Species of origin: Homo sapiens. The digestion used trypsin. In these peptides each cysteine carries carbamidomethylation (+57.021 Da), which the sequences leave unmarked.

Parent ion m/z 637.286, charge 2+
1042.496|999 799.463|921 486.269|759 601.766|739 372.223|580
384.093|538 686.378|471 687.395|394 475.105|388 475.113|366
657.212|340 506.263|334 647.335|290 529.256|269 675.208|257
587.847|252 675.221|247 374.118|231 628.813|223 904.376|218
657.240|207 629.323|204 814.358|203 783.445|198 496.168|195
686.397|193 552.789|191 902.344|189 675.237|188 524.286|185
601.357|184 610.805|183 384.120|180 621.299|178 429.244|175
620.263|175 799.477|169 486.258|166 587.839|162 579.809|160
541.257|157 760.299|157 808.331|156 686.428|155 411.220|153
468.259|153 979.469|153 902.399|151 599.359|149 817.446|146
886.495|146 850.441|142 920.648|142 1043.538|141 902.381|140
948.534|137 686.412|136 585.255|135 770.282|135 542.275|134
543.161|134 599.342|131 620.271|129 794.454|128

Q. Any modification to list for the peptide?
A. Yes, phosphorylation on Y3.

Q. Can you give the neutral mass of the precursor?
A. 1272.557 Da = 2 × (m/z − 1.00728).

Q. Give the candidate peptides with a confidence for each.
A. ACY(+79.97)LSINPQK, probability 0.99

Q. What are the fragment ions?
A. 372.223 y3; 486.269 y4; 599.359 y5; 686.378 y6; 799.463 y7; 1042.496 y8; 601.766 y9++; 475.105 b3; 675.221 b5; 902.344 b7; 468.259 y4-H2O; 657.212 b5-H2O; 770.282 b6-H2O